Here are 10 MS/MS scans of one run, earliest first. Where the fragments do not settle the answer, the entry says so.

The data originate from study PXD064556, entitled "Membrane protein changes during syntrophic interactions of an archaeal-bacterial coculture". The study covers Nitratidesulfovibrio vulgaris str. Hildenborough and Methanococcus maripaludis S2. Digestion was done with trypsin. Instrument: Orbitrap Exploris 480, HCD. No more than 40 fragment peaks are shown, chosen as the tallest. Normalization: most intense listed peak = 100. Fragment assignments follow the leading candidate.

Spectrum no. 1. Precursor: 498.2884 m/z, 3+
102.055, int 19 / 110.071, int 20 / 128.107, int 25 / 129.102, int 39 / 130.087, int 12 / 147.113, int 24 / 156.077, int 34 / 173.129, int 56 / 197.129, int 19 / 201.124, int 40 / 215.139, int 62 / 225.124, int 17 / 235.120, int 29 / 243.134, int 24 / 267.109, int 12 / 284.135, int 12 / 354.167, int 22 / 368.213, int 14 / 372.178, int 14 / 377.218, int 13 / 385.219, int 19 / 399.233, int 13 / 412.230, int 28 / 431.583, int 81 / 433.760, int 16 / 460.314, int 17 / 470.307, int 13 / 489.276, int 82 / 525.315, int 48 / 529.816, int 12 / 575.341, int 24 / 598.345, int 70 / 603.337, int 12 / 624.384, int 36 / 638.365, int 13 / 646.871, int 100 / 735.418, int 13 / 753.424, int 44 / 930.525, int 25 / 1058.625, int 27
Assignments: y1 +K at 147.113, y4 +LSL at 460.314, y5 +D at 575.341, y8 +NQI at 930.525, y9 +K at 1058.625, y9^2+ at 529.816, y10^2+ +H at 598.345, y10^3+ at 399.233, y11^2+ +P at 646.871, y11^3+ at 431.583, b2 +VT at 201.124, y1-H2O at 129.102, y1-NH3 at 130.087, a2 at 173.129, H immonium at 110.071
Suggested sequence: VTPHKNQIDLSLK (prob. 0.99)
Monoisotopic mass: 1491.8409 Da
Protein: Translation initiation factor 2 subunit alpha (aIF2 alpha, Q6LWK2)
Stretches of unproven order: V1-T2, N6-I8, L10-L12

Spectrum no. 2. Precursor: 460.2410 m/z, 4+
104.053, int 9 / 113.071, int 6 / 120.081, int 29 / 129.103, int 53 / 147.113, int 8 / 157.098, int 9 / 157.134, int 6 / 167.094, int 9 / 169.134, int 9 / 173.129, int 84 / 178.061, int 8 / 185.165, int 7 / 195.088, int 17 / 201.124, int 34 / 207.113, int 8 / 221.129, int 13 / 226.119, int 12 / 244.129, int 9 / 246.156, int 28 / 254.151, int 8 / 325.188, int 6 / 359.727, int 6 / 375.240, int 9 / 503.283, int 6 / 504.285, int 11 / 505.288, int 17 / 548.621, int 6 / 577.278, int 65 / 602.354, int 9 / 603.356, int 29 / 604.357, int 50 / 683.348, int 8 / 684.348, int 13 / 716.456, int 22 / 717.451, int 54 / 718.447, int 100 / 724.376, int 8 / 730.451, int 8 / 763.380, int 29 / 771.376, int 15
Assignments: y2 +AR at 246.156, y12^2+ at 724.376, y14^3+ +PV at 548.621, b2 +GH at 195.088, a2 at 167.094, M immonium at 104.053
Suggested sequence: GHPVAWKLEKEMADAR (prob. 0.60)

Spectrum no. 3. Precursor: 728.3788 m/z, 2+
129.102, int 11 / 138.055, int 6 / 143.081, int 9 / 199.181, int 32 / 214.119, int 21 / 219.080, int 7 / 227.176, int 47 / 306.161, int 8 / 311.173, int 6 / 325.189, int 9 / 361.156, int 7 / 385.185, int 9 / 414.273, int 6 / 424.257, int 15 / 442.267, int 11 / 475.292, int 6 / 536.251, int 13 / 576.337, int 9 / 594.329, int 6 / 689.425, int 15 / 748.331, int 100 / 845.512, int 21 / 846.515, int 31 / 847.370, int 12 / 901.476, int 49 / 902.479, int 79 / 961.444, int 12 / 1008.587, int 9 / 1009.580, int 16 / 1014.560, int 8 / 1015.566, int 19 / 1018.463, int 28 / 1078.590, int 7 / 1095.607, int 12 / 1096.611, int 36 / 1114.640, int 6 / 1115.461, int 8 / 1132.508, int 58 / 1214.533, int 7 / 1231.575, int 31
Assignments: y5 at 475.292, y6 +T at 576.337, y7 +L at 689.425, y9 +GV at 845.512, y11 +SY at 1095.607, b2 +AA at 143.081, b3 +A at 214.119, b4 +M[Oxidation] at 361.156, y1-H2O at 129.102, y11-NH3 at 1078.590
Suggested sequence: AAAM[Oxidation]SYGVLTGATVK (prob. 0.90)
Monoisotopic mass: 1454.7439 Da
Protein: Adenylate kinase (adkA, Q6LYG0)
Stretches of unproven order: S5-Y6, G7-V8, G11-K15
Apparently also in the isolation window: ILVNGNVPDTEMR/2 at m/z 729.38, with b2 at 227.176, y2 at 306.161, y4 at 536.251, y6 at 748.331, y8 at 961.444, y9 at 1018.463, y10 at 1132.508, y11 at 1231.575

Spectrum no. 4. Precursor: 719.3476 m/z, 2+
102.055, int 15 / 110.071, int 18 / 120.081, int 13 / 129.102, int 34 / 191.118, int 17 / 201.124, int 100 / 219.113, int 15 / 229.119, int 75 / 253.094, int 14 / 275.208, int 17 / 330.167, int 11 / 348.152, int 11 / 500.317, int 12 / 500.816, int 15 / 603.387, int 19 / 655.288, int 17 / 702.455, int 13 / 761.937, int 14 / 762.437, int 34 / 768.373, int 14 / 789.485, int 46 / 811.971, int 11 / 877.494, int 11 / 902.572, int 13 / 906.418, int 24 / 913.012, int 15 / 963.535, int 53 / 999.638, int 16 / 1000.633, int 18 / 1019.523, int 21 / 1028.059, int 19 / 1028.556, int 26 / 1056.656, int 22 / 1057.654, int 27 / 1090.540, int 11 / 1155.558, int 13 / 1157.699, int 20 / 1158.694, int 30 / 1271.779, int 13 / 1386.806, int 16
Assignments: y8 at 906.418, y10 +AL at 1090.540, b2 +AF at 219.113, b3 +E at 348.152, y1-H2O at 129.102, a2 at 191.118, E immonium at 102.055, F immonium at 120.081
Suggested sequence: AFEALSNIEDSNK (prob. 0.90)
Monoisotopic mass: 1436.6783 Da
Protein: Bifunctional short chain isoprenyl diphosphate synthase (idsA, Q6M172)
Stretches of unproven order: A1-F2, A4-L5, S6-K13
Apparently also in the isolation window: VETAMVHDITGPLSVNTLKK/3 at m/z 718.40, with b2 at 229.119, y2 at 275.208, b3 at 330.167, y6 at 702.455, b7 at 768.373, y7 at 789.485, y8 at 902.572

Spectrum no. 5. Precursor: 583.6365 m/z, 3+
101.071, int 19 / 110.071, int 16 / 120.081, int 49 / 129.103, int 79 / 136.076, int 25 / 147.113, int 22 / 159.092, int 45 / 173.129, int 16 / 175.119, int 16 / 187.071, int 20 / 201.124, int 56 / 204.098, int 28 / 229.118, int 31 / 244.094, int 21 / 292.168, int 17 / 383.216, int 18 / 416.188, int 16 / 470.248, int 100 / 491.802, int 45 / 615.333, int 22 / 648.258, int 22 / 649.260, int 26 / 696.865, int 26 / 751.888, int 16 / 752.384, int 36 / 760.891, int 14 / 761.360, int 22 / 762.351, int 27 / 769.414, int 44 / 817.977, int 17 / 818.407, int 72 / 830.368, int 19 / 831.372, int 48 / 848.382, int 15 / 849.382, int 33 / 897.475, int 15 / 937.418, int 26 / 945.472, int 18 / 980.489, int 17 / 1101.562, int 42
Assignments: y1 +R at 175.119, y3 +HA at 383.216, y4 +S at 470.248, y5^2+ +L at 292.168, y6 +W at 769.414, y7 +Q at 897.475, y9 +GF at 1101.562, y10^2+ +K at 615.333, y11^2+ +Y at 696.865, y12^2+ +Q at 760.891, y13^2+ +D at 818.407, b2 +ID at 229.118, b8 at 980.489, b12^2+ at 752.384, y12-H2O^2+ at 751.888, a2 at 201.124, internal DQ at 244.094, Q immonium at 101.071, H immonium at 110.071, F immonium at 120.081, Y immonium at 136.076, W immonium at 159.092
Suggested sequence: IDQYKGFQWLSHAR (prob. 0.99)
Monoisotopic mass: 1747.8794 Da
Protein: Glutamate synthase large subunit archaeal subunit 1 (MMP0080, Q6M138)
Stretches of unproven order: G6-F7

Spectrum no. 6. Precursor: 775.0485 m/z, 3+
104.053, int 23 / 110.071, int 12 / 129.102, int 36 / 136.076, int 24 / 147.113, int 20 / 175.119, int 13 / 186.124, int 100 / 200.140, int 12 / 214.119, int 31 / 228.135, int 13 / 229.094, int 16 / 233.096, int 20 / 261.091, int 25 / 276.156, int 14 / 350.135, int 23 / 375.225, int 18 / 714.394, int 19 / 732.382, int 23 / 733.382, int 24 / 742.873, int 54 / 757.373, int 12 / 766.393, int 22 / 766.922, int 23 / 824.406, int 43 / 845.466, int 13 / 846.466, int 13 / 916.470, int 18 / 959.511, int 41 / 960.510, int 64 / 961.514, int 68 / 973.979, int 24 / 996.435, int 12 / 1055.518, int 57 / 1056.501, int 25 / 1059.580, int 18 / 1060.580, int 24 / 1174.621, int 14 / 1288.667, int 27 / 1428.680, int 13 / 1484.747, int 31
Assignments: y1 +R at 175.119, y5 at 714.394, y12 at 1484.747, y12^2+ at 742.873, y13^2+ +Y at 824.406, y15^2+ +AI at 916.470, y16^2+ +D at 973.979, y17^2+ +Y at 1055.518, b2 +NV at 214.119, a2 at 186.124, internal YDA at 350.135, Y immonium at 136.076
Suggested sequence: NVYDAIYPDKDDTVTYFKR (prob. 0.90)
Monoisotopic mass: 2322.1168 Da
Protein: Uncharacterized protein (MMP0718, Q6LZB1)
Stretches of unproven order: N1-V2, A5-I6, P8-V14, T15-K18
Apparently also in the isolation window: MENNVNIDEIVEK/2 at m/z 773.88, with y1 at 147.113, b2 at 261.091, y2 at 276.156, y3 at 375.225, y6 at 732.382, y7 at 845.466, y8 at 959.511

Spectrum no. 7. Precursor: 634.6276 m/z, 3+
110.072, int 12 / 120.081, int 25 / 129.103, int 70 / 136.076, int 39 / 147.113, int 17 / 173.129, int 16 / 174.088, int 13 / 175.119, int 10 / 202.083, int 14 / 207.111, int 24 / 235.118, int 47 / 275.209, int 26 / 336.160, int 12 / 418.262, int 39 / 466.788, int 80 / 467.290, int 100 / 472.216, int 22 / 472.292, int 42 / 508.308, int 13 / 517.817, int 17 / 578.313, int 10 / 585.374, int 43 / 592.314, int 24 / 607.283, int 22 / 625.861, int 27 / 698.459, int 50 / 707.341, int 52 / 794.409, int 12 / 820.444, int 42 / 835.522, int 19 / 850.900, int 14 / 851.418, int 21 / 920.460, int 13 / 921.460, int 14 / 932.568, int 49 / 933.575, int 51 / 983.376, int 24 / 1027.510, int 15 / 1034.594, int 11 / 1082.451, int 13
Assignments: y1 +K at 147.113, y2 +K at 275.209, y5 +AMD at 592.314, y6 +D at 707.341, y14^2+ at 850.900, b2 +NS at 202.083, b8 at 983.376, b9 +V at 1082.451, y1-H2O at 129.103, a2 at 174.088, Y immonium at 136.076
Suggested sequence: NSDEMKDYVLDAMDKK (prob. 0.45); or NSDEMKDYVIDAMDKK (prob. 0.45)
The sequence fits with Ile and with Leu.

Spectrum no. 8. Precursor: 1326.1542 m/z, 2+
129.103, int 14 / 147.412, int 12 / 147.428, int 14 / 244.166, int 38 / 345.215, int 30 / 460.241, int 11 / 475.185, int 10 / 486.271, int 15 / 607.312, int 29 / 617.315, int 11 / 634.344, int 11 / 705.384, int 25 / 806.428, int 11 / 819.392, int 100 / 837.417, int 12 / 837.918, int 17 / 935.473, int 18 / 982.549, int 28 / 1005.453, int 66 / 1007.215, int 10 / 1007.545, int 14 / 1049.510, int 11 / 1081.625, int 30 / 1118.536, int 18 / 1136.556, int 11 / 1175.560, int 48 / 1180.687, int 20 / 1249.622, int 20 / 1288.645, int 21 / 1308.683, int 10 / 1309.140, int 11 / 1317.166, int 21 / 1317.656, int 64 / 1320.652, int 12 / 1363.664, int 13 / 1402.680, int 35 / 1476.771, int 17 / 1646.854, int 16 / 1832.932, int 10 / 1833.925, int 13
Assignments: y2 +PK at 244.166, y3 +T at 345.215, y4 +D at 460.241, y5 +F at 607.312, y7 +PD at 819.392, y9 +GE at 1005.453, y10 +I at 1118.536, y11 +G at 1175.560, y12 +L at 1288.645, y13 +N at 1402.680, b5 at 634.344, b6 +A at 705.384, b7 +T at 806.428, b8 +E at 935.473, b9 +N at 1049.510, b10 +S at 1136.556, b11 +I at 1249.622, b12 +N at 1363.664, b13 +L at 1476.771, b15 +GI at 1646.854, b17 +GE at 1832.932, y1-H2O at 129.103, b4-NH3 at 486.271, b5-NH3 at 617.315, precursor-H2O^2+ at 1317.166, precursor-NH3^2+ at 1317.656, internal PDFD at 475.185, b17 isotope at 1833.925
Suggested sequence: KIFNMATENSINLGIGEPDFDTPK (prob. 0.99)
Monoisotopic mass: 2650.2949 Da
Protein: Aminotransferase (MMP1072, Q6LYB9)
Stretches of unproven order: K1-M5, G16-E17, P18-D19, P23-K24

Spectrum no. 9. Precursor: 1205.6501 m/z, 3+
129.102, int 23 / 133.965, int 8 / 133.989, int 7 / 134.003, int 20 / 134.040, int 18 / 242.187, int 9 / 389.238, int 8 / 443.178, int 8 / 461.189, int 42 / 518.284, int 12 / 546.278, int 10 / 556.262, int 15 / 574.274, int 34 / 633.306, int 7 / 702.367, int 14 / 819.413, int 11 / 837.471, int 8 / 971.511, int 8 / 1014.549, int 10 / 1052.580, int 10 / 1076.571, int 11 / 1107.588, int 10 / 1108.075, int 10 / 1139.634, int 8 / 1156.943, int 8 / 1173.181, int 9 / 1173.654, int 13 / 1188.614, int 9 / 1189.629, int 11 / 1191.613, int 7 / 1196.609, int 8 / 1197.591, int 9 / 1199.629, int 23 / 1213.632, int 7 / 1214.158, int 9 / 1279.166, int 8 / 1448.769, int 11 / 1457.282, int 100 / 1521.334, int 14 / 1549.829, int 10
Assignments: y3 +IEK at 389.238, y4 +E at 518.284, y5 +D at 633.306, y7 +SV at 819.413, y10 +EKI at 1189.629, y15^2+ at 837.471, y26^2+ at 1457.282, y27^2+ +K at 1521.334, b4 at 461.189, b5 +L at 574.274, b6 +K at 702.367, b17^2+ at 971.511, b20^2+ +SGK at 1107.588, b22^2+ +LV at 1213.632, y1-H2O at 129.102, y26-NH3^2+ at 1448.769, b4-H2O at 443.178, b5-H2O at 556.262, a5 at 546.278, precursor-H2O^3+ at 1199.629, internal LK at 242.187
Suggested sequence: TTEELKPENIDMAIIKDSGKLVEKISVDEIEK (prob. 0.90)
Monoisotopic mass: 3613.9012 Da
Protein: Proteasome subunit alpha (psmA, Q6M0L9)
Stretches of unproven order: T1-E4, P7-D17, S18-K20, L21-V22, E23-I25, S26-V27, I30-K32

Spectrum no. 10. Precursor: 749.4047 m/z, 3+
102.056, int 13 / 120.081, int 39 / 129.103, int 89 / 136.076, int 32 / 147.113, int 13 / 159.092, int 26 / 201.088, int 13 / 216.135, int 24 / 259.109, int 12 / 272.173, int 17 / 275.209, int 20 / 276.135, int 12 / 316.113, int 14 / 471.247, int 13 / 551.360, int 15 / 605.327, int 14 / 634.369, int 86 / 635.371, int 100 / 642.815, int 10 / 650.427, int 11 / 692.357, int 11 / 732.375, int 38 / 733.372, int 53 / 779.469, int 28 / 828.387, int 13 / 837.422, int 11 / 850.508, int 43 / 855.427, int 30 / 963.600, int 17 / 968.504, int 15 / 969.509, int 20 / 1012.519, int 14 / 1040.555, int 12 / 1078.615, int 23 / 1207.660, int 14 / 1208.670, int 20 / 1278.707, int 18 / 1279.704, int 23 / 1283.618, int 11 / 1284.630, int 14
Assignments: y1 +K at 147.113, y2 +K at 275.209, y4 +YI at 551.360, y5 +V at 650.427, y6 +E at 779.469, y7 +A at 850.508, y8 +L at 963.600, y9 +D at 1078.615, y10 +E at 1207.660, y11 +A at 1278.707, b5 at 605.327, b6 +S at 692.357, b7 +Y at 855.427, b8 +L at 968.504, b11 +AED at 1283.618, y1-H2O at 129.103, b7-H2O at 837.422, internal AED at 316.113, E immonium at 102.056, F immonium at 120.081, Y immonium at 136.076, y10 isotope at 1208.670, y11 isotope at 1279.704, b11 isotope at 1284.630
Suggested sequence: FSKELSYLAEDLAEVYIKK (prob. 0.99)
Monoisotopic mass: 2245.1882 Da
Protein: Conserved hypothetical archaeal protein (MMP1721, Q6LWI8)
Stretches of unproven order: F1-L5, Y16-I17